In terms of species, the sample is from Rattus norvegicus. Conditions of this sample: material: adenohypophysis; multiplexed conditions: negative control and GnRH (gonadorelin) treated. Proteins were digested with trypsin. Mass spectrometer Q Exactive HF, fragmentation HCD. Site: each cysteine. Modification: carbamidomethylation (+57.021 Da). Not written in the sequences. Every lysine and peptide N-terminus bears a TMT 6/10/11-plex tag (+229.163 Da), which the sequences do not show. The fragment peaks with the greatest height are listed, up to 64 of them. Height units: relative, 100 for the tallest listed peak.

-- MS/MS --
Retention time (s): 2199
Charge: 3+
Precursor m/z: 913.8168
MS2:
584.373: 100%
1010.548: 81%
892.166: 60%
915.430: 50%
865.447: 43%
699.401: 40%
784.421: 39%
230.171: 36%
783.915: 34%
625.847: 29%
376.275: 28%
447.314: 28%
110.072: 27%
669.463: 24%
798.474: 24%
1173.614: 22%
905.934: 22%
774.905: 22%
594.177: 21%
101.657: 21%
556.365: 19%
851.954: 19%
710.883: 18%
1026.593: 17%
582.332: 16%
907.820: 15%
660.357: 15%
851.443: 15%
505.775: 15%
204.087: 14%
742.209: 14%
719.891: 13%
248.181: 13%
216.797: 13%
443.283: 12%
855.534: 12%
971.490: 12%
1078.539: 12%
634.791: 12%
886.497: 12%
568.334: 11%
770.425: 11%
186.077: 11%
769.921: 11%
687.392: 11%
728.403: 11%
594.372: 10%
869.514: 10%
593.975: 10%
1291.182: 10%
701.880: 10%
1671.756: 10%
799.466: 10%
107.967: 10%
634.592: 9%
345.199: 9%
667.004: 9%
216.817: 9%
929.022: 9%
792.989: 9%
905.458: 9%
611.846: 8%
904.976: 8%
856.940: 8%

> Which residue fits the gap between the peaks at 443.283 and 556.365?
It works out to 113.082, which fits leucine or isoleucine (L/I) (residue mass 113.084).

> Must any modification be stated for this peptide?
Yes (deamidation on N17).

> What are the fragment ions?
m/z 376.275: y1 +K
m/z 447.314: y2 +A
m/z 584.373: y3 +H
m/z 699.401: y4 +N[+0.9840]
m/z 798.474: y5 +V
m/z 1010.548: y7 +PD
m/z 505.775: y7++
m/z 1173.614: y8 +Y
m/z 443.283: b2 +NV
m/z 556.365: b3 +I
m/z 855.534: b5 +IW
m/z 1026.593: b7 +GN
m/z 582.332: b8++ +H
m/z 625.847: b9++ +S
m/z 719.891: b11++ +ST
m/z 783.915: b12++ +Q
m/z 865.447: b13++ +Y
m/z 971.490: b15++ +PD
m/z 1078.539: b17++ +VN[+0.9840]
m/z 905.934: y14-NH3++
m/z 660.357: b10-H2O++
m/z 710.883: b11-H2O++
m/z 774.905: b12-H2O++
m/z 856.940: b13-NH3++
m/z 904.976: b14-H2O++
m/z 905.458: b14-NH3++
m/z 907.820: p-H2O+++
m/z 110.072: immonium H
m/z 230.171: tag ion
m/z 784.421: b12++ isotope

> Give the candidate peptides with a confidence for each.
* NVIIWGNHSSTQYPDVN[+0.9840]HAK, 99%